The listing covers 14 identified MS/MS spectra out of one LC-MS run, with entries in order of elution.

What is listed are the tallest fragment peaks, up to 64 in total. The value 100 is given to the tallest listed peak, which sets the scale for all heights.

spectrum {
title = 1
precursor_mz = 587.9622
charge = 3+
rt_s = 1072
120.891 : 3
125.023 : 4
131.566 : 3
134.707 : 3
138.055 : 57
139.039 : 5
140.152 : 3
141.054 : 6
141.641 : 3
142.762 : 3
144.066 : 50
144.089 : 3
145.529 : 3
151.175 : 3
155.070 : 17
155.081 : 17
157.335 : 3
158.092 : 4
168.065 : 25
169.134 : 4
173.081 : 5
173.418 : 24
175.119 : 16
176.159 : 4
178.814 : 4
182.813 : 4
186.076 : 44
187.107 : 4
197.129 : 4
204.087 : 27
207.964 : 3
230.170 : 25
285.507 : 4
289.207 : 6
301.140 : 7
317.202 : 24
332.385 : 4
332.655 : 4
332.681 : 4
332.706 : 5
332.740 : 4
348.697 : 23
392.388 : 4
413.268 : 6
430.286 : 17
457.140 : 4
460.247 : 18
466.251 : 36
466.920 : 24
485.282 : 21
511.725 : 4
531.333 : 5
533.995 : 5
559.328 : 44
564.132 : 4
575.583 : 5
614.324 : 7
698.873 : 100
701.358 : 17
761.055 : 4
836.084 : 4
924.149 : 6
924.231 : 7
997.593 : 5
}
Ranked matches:
- [TMT6plex]-SLEHSEGPVGR plus O-linked sugar of composition HexNAc1Hex1 (+365.132 Da), site not determined, probability 90%
Annotated peaks: 175.119 [y1 +R] | 485.282 [y5] | 614.324 [y6 +E] | 701.358 [y7 +S] | 317.202 [b1 +[TMT6plex]-S] | 430.286 [b2 +L] | 559.328 [b3 +E] | 348.697 [b4^2+ +H] | 158.092 [y1-NH3] | 289.207 [a1] | 531.333 [a3] | 138.055 [ox HexNAc fragment] | 144.066 [ox HexNAc fragment] | 168.065 [ox HexNAc-2H2O] | 186.076 [ox HexNAc-H2O] | 204.087 [ox HexNAc] | 466.251 [Y0^3+] | 698.873 [Y0^2+] | 155.081 [int GP] | 169.134 [int PV-CO] | 197.129 [int PV] | 230.170 [tag ion]

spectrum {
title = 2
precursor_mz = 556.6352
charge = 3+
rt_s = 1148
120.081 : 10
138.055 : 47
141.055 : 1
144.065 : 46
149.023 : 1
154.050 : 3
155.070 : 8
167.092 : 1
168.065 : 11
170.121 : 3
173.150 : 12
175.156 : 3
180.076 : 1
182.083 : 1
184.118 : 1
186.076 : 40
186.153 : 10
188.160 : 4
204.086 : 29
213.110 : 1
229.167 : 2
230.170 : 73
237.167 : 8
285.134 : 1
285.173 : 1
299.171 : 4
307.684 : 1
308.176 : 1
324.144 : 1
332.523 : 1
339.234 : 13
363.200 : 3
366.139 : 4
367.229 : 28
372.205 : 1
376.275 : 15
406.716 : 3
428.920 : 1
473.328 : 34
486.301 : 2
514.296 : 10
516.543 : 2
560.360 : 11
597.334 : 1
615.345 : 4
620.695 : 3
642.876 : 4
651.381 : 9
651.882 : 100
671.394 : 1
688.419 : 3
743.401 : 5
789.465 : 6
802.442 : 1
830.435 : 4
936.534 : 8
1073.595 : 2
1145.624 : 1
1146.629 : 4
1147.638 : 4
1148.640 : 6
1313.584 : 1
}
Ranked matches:
- [TMT6plex]-HFTQSPK[TMT6plex], carrying O-linked sugar of composition HexNAc1Hex1 (+365.132 Da) at an undetermined site, probability 90%
Annotated peaks: 376.275 [y1 +K[TMT6plex]] | 473.328 [y2 +P] | 237.167 [y2^2+] | 560.360 [y3 +S] | 688.419 [y4 +Q] | 789.465 [y5 +T] | 936.534 [y6 +F] | 367.229 [b1 +[TMT6plex]-H] | 184.118 [b1^2+] | 514.296 [b2 +F] | 615.345 [b3 +T] | 308.176 [b3^2+] | 743.401 [b4 +Q] | 372.205 [b4^2+] | 830.435 [b5 +S] | 671.394 [y4-NH3] | 597.334 [b3-H2O] | 299.171 [b3-H2O^2+] | 363.200 [b4-H2O^2+] | 406.716 [b5-H2O^2+] | 339.234 [a1] | 486.301 [a2] | 802.442 [a5] | 138.055 [ox HexNAc fragment] | 144.065 [ox HexNAc fragment] | 168.065 [ox HexNAc-2H2O] | 186.076 [ox HexNAc-H2O] | 204.086 [ox HexNAc] | 366.139 [ox HexHexNAc] | 651.882 [Y0^2+] | 120.081 [imm(F)] | 230.170 [tag ion]

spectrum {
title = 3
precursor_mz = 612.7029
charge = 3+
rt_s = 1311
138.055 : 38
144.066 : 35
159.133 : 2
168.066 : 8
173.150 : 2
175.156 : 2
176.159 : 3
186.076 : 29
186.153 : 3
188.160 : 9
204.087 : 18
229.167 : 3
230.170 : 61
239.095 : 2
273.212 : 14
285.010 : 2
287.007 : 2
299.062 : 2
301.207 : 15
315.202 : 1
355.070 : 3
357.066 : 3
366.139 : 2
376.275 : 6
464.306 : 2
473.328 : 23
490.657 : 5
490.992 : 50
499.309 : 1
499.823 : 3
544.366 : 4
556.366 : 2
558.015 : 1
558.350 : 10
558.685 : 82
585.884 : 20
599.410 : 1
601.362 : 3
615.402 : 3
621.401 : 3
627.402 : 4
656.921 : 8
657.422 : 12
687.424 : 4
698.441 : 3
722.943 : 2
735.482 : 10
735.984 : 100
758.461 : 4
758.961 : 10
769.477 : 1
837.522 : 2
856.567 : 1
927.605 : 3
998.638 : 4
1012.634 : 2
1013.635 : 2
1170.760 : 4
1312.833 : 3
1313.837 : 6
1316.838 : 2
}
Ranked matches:
- [TMT6plex]-APT[Glycan:O-HexNAc1Hex1]K[TMT6plex]AAPK[TMT6plex], probability 90%
Explained intensity: 81%
Annotated peaks: 376.275 [y1 +K[TMT6plex]] | 473.328 [y2 +P] | 544.366 [y3 +A] | 615.402 [y4 +A] | 1170.760 [y7 +PTK[TMT6plex]] | 585.884 [y7^2+] | 301.207 [b1 +[TMT6plex]-A] | 499.309 [b3 +PT] | 856.567 [b4 +K[TMT6plex]] | 927.605 [b5 +A] | 464.306 [b5^2+] | 998.638 [b6 +A] | 499.823 [b6^2+] | 273.212 [a1] | 138.055 [ox HexNAc fragment] | 144.066 [ox HexNAc fragment] | 168.066 [ox HexNAc-2H2O] | 186.076 [ox HexNAc-H2O] | 204.087 [ox HexNAc] | 366.139 [ox HexHexNAc] | 490.992 [Y0^3+] | 558.685 [Y1^3+] | 735.984 [Y0^2+] | 837.522 [Y1^2+] | 556.366 [int PTK[TMT6plex]] | 627.402 [int PTK[TMT6plex]A] | 698.441 [int PTK[TMT6plex]AA] | 230.170 [tag ion]

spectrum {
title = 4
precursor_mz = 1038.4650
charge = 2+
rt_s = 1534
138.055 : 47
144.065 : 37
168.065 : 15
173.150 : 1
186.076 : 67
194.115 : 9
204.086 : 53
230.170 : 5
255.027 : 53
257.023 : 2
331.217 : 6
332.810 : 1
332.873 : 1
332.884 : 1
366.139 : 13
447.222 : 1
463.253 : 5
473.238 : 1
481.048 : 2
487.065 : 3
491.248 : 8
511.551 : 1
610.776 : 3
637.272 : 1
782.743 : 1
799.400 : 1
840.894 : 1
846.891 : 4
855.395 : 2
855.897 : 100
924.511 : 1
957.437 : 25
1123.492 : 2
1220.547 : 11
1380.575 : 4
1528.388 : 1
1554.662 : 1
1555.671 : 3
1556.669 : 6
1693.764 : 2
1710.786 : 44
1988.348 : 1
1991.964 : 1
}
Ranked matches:
- [TMT6plex]-TC[Carbamidomethyl]PPNQFSC[Carbamidomethyl]ASGR and O-linked sugar of composition HexNAc1Hex1 (+365.132 Da), position not fixed by the fragments, probability 90%
Annotated peaks: 637.272 [y6] | 1123.492 [y10] | 1220.547 [y11 +P] | 610.776 [y11^2+] | 1380.575 [y12 +C[Carbamidomethyl]] | 331.217 [b1 +[TMT6plex]-T] | 491.248 [b2 +C[Carbamidomethyl]] | 799.400 [b5 +PPN] | 473.238 [b2-H2O] | 463.253 [a2] | 138.055 [ox HexNAc fragment] | 144.065 [ox HexNAc fragment] | 168.065 [ox HexNAc-2H2O] | 186.076 [ox HexNAc-H2O] | 204.086 [ox HexNAc] | 366.139 [ox HexHexNAc] | 855.897 [Y0^2+] | 957.437 [Y1^2+] | 1710.786 [Y0] | 230.170 [tag ion]

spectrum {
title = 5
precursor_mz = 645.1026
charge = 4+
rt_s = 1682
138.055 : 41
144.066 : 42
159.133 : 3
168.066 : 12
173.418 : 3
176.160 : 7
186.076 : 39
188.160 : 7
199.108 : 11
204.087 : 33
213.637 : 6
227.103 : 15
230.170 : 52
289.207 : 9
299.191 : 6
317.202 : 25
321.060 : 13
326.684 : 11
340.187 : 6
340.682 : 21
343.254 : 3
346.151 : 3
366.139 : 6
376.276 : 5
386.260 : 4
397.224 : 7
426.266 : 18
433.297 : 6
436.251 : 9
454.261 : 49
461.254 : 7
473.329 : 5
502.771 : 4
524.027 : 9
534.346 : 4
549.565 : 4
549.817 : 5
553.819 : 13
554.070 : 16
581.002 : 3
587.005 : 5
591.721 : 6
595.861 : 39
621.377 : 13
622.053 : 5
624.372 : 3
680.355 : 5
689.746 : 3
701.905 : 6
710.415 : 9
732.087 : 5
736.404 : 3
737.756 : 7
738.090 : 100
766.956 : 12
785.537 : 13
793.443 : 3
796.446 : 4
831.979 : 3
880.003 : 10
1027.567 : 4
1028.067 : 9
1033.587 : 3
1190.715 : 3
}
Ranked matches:
- [TMT6plex]-SHPELQTPK[TMT6plex]DSTGK[TMT6plex] + O-linked sugar of composition HexNAc1Hex1 (+365.132 Da) (site open), probability 90%
Annotated peaks: 376.276 [y1 +K[TMT6plex]] | 433.297 [y2 +G] | 534.346 [y3 +T] | 621.377 [y4 +S] | 736.404 [y5 +D] | 1190.715 [y7 +PK[TMT6plex]] | 595.861 [y7^2+] | 710.415 [y9^2+ +QT] | 766.956 [y10^2+ +L] | 880.003 [y12^2+ +PE] | 587.005 [y12^3+] | 317.202 [b1 +[TMT6plex]-S] | 454.261 [b2 +H] | 680.355 [b4 +PE] | 340.682 [b4^2+] | 793.443 [b5 +L] | 397.224 [b5^2+] | 461.254 [b6^2+ +Q] | 796.446 [b10^2+] | 701.905 [y9-NH3^2+] | 436.251 [b2-H2O] | 502.771 [b7-H2O^2+] | 289.207 [a1] | 426.266 [a2] | 138.055 [ox HexNAc fragment] | 144.066 [ox HexNAc fragment] | 168.066 [ox HexNAc-2H2O] | 186.076 [ox HexNAc-H2O] | 204.087 [ox HexNAc] | 366.139 [ox HexHexNAc] | 553.819 [Y0^4+] | 738.090 [Y0^3+] | 199.108 [int TP] | 227.103 [int PE] | 340.187 [int PEL] | 230.170 [tag ion] | 554.070 [Y0^4+ isotope]

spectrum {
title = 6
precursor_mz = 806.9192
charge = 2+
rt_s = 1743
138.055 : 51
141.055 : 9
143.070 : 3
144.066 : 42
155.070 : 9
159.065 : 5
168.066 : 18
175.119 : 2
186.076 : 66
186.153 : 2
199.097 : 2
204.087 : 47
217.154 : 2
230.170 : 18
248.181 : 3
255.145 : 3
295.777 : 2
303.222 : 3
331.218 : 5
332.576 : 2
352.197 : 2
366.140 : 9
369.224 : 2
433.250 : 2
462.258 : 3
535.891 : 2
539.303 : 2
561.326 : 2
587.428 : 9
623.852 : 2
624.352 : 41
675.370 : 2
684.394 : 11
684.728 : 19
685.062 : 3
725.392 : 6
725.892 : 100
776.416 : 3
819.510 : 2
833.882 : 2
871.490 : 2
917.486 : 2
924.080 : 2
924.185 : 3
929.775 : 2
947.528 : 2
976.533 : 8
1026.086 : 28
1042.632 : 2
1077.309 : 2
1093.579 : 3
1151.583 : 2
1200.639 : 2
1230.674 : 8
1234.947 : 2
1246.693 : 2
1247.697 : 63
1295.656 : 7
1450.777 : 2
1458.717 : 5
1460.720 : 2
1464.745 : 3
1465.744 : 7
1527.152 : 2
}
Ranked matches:
- [TMT6plex]-TMVNTLSPR and O-linked sugar of composition HexNAc1Hex1 (+365.132 Da), position not fixed by the fragments, probability 90%
Annotated peaks: 175.119 [y1 +R] | 917.486 [y8] | 331.218 [b1 +[TMT6plex]-T] | 462.258 [b2 +M] | 561.326 [b3 +V] | 675.370 [b4 +N] | 776.416 [b5 +T] | 976.533 [b7 +LS] | 255.145 [y2-NH3] | 871.490 [b6-H2O] | 303.222 [a1] | 138.055 [ox HexNAc fragment] | 144.066 [ox HexNAc fragment] | 168.066 [ox HexNAc-2H2O] | 186.076 [ox HexNAc-H2O] | 204.087 [ox HexNAc] | 366.140 [ox HexHexNAc] | 624.352 [Y0^2+] | 725.892 [Y1^2+] | 1247.697 [Y0] | 1450.777 [Y1] | 230.170 [tag ion]

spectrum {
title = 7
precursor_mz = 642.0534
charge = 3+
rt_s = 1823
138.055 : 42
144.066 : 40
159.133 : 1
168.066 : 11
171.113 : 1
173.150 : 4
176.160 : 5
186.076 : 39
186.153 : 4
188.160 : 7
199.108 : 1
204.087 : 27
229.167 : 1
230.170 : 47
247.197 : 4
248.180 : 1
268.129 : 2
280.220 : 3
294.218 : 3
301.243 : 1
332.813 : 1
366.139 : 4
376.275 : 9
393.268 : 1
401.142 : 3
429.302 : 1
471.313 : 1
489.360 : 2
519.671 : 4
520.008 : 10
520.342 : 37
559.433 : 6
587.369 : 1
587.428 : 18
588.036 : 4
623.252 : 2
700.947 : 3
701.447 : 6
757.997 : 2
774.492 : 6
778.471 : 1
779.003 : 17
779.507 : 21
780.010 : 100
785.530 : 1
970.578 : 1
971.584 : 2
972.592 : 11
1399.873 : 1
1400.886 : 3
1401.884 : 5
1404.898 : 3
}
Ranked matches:
- [TMT6plex]-K[TMT6plex]PTPSTLK[TMT6plex] plus O-linked sugar of composition HexNAc1Hex1 (+365.132 Da), site not determined, probability 90%
Annotated peaks: 376.275 [y1 +K[TMT6plex]] | 489.360 [y2 +L] | 774.492 [y5 +PST] | 972.592 [y7 +PT] | 587.428 [b1 +[TMT6plex]-K[TMT6plex]] | 294.218 [b1^2+] | 785.530 [b3 +PT] | 393.268 [b3^2+] | 559.433 [a1] | 138.055 [ox HexNAc fragment] | 144.066 [ox HexNAc fragment] | 168.066 [ox HexNAc-2H2O] | 186.076 [ox HexNAc-H2O] | 204.087 [ox HexNAc] | 366.139 [ox HexHexNAc] | 520.342 [Y0^3+] | 588.036 [Y1^3+] | 780.010 [Y0^2+] | 171.113 [int PT-CO] | 199.108 [int PT] | 230.170 [tag ion]

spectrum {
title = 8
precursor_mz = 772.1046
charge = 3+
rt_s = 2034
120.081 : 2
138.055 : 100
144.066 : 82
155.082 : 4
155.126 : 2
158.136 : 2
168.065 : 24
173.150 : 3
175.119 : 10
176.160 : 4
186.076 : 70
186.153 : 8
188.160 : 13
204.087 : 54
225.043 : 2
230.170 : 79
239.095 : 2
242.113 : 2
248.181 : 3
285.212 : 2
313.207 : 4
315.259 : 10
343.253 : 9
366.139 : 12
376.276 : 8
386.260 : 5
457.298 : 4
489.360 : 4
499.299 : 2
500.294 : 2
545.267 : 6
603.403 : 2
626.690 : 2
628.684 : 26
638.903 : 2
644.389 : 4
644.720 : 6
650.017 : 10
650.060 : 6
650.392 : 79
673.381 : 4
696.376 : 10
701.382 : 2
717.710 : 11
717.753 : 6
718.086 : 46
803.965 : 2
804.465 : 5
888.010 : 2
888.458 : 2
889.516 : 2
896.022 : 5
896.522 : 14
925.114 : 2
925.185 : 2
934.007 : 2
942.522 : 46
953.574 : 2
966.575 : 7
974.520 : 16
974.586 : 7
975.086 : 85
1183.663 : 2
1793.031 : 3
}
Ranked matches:
- [TMT6plex]-INSETNTK[TMT6plex]NLK[TMT6plex] with O-linked sugar of composition HexNAc1Hex1 (+365.132 Da); the site is not settled, probability 90%
Annotated peaks: 376.276 [y1 +K[TMT6plex]] | 489.360 [y2 +L] | 603.403 [y3 +N] | 638.903 [y7^2+] | 803.965 [y10^2+ +NSE] | 343.253 [b1 +[TMT6plex]-I] | 457.298 [b2 +N] | 888.458 [b6] | 315.259 [a1] | 138.055 [ox HexNAc fragment] | 144.066 [ox HexNAc fragment] | 168.065 [ox HexNAc-2H2O] | 186.076 [ox HexNAc-H2O] | 204.087 [ox HexNAc] | 366.139 [ox HexHexNAc] | 650.392 [Y0^3+] | 718.086 [Y1^3+] | 975.086 [Y0^2+] | 230.170 [tag ion]

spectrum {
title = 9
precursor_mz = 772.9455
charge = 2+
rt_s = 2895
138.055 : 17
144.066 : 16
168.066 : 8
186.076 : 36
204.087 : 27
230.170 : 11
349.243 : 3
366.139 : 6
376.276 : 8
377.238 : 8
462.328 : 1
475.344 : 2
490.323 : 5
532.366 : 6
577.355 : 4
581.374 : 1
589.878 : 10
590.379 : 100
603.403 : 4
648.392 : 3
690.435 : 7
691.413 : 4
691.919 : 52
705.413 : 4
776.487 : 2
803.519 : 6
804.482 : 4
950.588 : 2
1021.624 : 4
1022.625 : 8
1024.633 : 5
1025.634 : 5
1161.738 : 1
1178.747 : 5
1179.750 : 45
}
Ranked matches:
- [TMT6plex]-FLS[Glycan:O-HexNAc1Hex1]AGVK[TMT6plex], probability 90%
Explained intensity: 89%
Annotated peaks: 376.276 [y1 +K[TMT6plex]] | 475.344 [y2 +V] | 532.366 [y3 +G] | 603.403 [y4 +A] | 690.435 [y5 +S] | 803.519 [y6 +L] | 377.238 [b1 +[TMT6plex]-F] | 490.323 [b2 +L] | 577.355 [b3 +S] | 648.392 [b4 +A] | 705.413 [b5 +G] | 804.482 [b6 +V] | 349.243 [a1] | 462.328 [a2] | 776.487 [a6] | 138.055 [ox HexNAc fragment] | 144.066 [ox HexNAc fragment] | 168.066 [ox HexNAc-2H2O] | 186.076 [ox HexNAc-H2O] | 204.087 [ox HexNAc] | 366.139 [ox HexHexNAc] | 590.379 [Y0^2+] | 691.919 [Y1^2+] | 1179.750 [Y0] | 230.170 [tag ion]

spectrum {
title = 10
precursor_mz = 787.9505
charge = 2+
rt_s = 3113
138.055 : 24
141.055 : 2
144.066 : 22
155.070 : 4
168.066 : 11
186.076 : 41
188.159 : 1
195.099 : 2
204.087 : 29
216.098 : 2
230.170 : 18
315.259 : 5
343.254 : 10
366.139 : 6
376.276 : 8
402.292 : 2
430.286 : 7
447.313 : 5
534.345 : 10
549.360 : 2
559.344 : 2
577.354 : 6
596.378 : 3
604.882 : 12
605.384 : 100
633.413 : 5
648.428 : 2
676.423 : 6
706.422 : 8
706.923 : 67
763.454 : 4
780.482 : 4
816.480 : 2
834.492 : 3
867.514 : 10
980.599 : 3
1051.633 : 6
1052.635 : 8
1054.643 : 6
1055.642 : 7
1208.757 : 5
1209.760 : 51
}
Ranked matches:
- [TMT6plex]-LSFVSAK[TMT6plex] and O-linked sugar of composition HexNAc1Hex1 (+365.132 Da), position not fixed by the fragments, probability 90%
Annotated peaks: 376.276 [y1 +K[TMT6plex]] | 447.313 [y2 +A] | 534.345 [y3 +S] | 633.413 [y4 +V] | 780.482 [y5 +F] | 867.514 [y6 +S] | 343.254 [b1 +[TMT6plex]-L] | 430.286 [b2 +S] | 577.354 [b3 +F] | 676.423 [b4 +V] | 763.454 [b5 +S] | 834.492 [b6 +A] | 559.344 [b3-H2O] | 816.480 [b6-H2O] | 315.259 [a1] | 402.292 [a2] | 549.360 [a3] | 648.428 [a4] | 138.055 [ox HexNAc fragment] | 144.066 [ox HexNAc fragment] | 168.066 [ox HexNAc-2H2O] | 186.076 [ox HexNAc-H2O] | 204.087 [ox HexNAc] | 366.139 [ox HexHexNAc] | 605.384 [Y0^2+] | 706.923 [Y1^2+] | 1209.760 [Y0] | 230.170 [tag ion]

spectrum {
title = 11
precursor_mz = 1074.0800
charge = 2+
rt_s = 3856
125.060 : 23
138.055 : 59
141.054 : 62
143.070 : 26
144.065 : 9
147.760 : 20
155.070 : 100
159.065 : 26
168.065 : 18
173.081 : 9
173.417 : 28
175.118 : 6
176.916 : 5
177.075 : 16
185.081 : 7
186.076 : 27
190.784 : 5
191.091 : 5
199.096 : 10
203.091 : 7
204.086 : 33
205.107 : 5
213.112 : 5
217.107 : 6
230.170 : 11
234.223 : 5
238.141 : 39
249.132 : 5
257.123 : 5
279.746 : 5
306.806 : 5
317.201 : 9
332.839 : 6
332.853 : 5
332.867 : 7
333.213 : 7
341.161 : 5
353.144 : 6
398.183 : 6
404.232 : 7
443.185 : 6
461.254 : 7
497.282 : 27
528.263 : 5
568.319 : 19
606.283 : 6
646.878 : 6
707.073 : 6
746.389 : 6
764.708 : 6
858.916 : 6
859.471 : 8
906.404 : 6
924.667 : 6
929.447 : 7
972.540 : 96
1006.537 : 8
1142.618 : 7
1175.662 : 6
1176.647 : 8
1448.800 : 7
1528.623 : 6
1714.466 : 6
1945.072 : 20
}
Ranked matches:
- [TMT6plex]-SSGPTSLFAVTVAPPGAR + O-linked sugar of composition HexNAc1 (+203.079 Da) (site open), probability 90%
Annotated peaks: 175.118 [y1 +R] | 497.282 [y5] | 568.319 [y6 +A] | 317.201 [b1 +[TMT6plex]-S] | 404.232 [b2 +S] | 461.254 [b3 +G] | 746.389 [b6 +PTS] | 859.471 [b7 +L] | 1006.537 [b8 +F] | 1176.647 [b10 +AV] | 138.055 [ox HexNAc fragment] | 144.065 [ox HexNAc fragment] | 168.065 [ox HexNAc-2H2O] | 186.076 [ox HexNAc-H2O] | 204.086 [ox HexNAc] | 972.540 [Y0^2+] | 230.170 [tag ion]

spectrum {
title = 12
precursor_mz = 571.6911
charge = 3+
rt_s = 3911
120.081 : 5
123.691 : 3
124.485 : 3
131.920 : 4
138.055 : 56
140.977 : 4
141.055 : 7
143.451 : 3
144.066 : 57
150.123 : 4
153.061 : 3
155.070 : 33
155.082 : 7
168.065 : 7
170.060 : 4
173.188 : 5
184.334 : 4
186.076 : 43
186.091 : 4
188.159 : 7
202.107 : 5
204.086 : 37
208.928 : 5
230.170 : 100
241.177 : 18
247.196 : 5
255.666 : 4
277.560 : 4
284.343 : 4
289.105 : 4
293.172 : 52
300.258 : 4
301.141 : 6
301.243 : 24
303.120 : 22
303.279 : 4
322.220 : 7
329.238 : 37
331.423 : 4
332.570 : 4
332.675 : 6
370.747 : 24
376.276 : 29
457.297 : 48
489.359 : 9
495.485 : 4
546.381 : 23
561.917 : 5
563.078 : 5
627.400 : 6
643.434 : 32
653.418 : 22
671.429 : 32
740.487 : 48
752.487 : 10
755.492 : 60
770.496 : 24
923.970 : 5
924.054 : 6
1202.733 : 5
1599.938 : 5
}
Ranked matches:
- [TMT6plex]-VQLT[Glycan:O-HexNAc1]VPPGIK[TMT6plex], probability 90%
Explained intensity: 72%
Annotated peaks: 376.276 [y1 +K[TMT6plex]] | 489.359 [y2 +I] | 546.381 [y3 +G] | 643.434 [y4 +P] | 322.220 [y4^2+] | 740.487 [y5 +P] | 370.747 [y5^2+] | 329.238 [b1 +[TMT6plex]-V] | 457.297 [b2 +Q] | 671.429 [b4 +LT] | 770.496 [b5 +V] | 653.418 [b4-H2O] | 752.487 [b5-H2O] | 301.243 [a1] | 138.055 [ox HexNAc fragment] | 144.066 [ox HexNAc fragment] | 168.065 [ox HexNAc-2H2O] | 186.076 [ox HexNAc-H2O] | 204.086 [ox HexNAc] | 755.492 [Y0^2+] | 155.082 [int PG] | 230.170 [tag ion]

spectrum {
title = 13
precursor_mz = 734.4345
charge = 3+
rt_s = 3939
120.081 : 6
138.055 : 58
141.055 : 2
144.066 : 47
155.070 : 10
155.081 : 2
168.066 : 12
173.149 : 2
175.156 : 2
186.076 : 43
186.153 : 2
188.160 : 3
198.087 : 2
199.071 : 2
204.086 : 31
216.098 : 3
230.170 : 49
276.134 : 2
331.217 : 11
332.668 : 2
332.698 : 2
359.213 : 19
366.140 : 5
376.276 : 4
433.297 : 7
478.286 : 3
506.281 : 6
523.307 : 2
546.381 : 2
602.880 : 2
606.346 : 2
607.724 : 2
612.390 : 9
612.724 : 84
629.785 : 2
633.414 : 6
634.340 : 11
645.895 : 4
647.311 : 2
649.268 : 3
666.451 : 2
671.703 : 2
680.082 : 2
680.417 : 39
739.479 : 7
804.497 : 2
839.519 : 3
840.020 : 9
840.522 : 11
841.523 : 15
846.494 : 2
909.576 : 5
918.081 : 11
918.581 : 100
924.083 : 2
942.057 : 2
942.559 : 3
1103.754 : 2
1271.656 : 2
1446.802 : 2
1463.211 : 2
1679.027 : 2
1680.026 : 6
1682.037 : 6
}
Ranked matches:
- [TMT6plex]-EFQVLK[TMT6plex]S[Glycan:O-HexNAc1Hex1]LGK[TMT6plex], probability 90%
Explained intensity: 80%
Annotated peaks: 376.276 [y1 +K[TMT6plex]] | 433.297 [y2 +G] | 546.381 [y3 +L] | 633.414 [y4 +S] | 1103.754 [y6 +LK[TMT6plex]] | 739.479 [y9^2+ +FQV] | 359.213 [b1 +[TMT6plex]-E] | 506.281 [b2 +F] | 634.340 [b3 +Q] | 846.494 [b5 +VL] | 645.895 [b7^2+ +K[TMT6plex]S] | 331.217 [a1] | 478.286 [a2] | 606.346 [a3] | 138.055 [ox HexNAc fragment] | 144.066 [ox HexNAc fragment] | 168.066 [ox HexNAc-2H2O] | 186.076 [ox HexNAc-H2O] | 204.086 [ox HexNAc] | 366.140 [ox HexHexNAc] | 612.724 [Y0^3+] | 680.417 [Y1^3+] | 918.581 [Y0^2+] | 276.134 [int FQ] | 120.081 [imm(F)] | 230.170 [tag ion]

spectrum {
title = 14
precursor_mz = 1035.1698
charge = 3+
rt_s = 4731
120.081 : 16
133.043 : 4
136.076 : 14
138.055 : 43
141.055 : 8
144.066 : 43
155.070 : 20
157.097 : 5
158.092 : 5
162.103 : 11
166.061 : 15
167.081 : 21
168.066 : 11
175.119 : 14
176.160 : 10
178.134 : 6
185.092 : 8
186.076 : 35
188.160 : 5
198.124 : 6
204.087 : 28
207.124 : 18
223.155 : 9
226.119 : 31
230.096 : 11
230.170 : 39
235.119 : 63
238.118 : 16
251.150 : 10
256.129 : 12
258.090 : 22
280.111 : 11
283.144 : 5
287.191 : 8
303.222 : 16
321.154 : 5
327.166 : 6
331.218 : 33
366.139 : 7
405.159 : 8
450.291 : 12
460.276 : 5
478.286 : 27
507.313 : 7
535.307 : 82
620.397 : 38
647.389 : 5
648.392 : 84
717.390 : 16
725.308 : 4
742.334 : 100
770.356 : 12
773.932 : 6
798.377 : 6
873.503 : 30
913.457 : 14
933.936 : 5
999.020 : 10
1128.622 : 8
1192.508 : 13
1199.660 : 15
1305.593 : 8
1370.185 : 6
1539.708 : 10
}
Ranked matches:
- [TMT6plex]-TFGIPQPSAAPHLSTFDPC[Carbamidomethyl]FYR and O-linked sugar of composition HexNAc1Hex1 (+365.132 Da), position not fixed by the fragments, probability 90%
Annotated peaks: 175.119 [y1 +R] | 742.334 [y5] | 1192.508 [y9] | 1305.593 [y10 +L] | 1539.708 [y12 +PH] | 770.356 [y12^2+] | 331.218 [b1 +[TMT6plex]-T] | 478.286 [b2 +F] | 535.307 [b3 +G] | 648.392 [b4 +I] | 873.503 [b6 +PQ] | 1128.622 [b9 +PSA] | 1199.660 [b10 +A] | 717.390 [b12^2+ +PH] | 773.932 [b13^2+ +L] | 999.020 [b17^2+] | 158.092 [y1-NH3] | 321.154 [y2-NH3] | 725.308 [y5-NH3] | 460.276 [b2-H2O] | 303.222 [a1] | 450.291 [a2] | 507.313 [a3] | 620.397 [a4] | 138.055 [ox HexNAc fragment] | 144.066 [ox HexNAc fragment] | 168.066 [ox HexNAc-2H2O] | 186.076 [ox HexNAc-H2O] | 204.087 [ox HexNAc] | 366.139 [ox HexHexNAc] | 913.457 [Y0^3+] | 157.097 [int PS-CO] | 167.081 [int PS-H2O] | 185.092 [int PS] | 198.124 [int PQ-CO] | 207.124 [int PH-CO] | 223.155 [int HL-CO] | 226.119 [int PQ] | 230.096 [int PC[Carbamidomethyl]-CO] | 235.119 [int PH] | 238.118 [int PSA-H2O] | 251.150 [int HL] | 256.129 [int PSA] | 258.090 [int PC[Carbamidomethyl]] | 327.166 [int PSAA] | 405.159 [int PC[Carbamidomethyl]F] | 120.081 [imm(F)] | 133.043 [imm(C(cam))] | 136.076 [imm(Y)] | 230.170 [tag ion]

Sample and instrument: In terms of species, the sample is from Homo sapiens. The study asks which biological pathways depend on each of the three main O-glycan initiating enzymes (GalNAc-T1, T2, T3) in keratinocytes. Isogenic HaCaT knockout lines were compared with wild type using transcriptomics, phosphoproteomics and differential O-glycoproteomics. These runs are high pH fractions of one TMT10plex-labelled mix of wild type and knockout clones, enriched for O-glycopeptides by Jacalin lectin. Conditions of this sample: run type: fraction series; strain: HaCaT; material: keratinocyte cell line; extract: Jacalin lectin enriched desialylated O-glycopeptides; method: TMT10plex, Orbitrap Fusion, HCD/ETD; mixed conditions: wild type, GALNT1 knockout, GALNT2 knockout, GALNT3 knockout (three clones each); fraction: high pH fraction 7. The digestion used trypsin.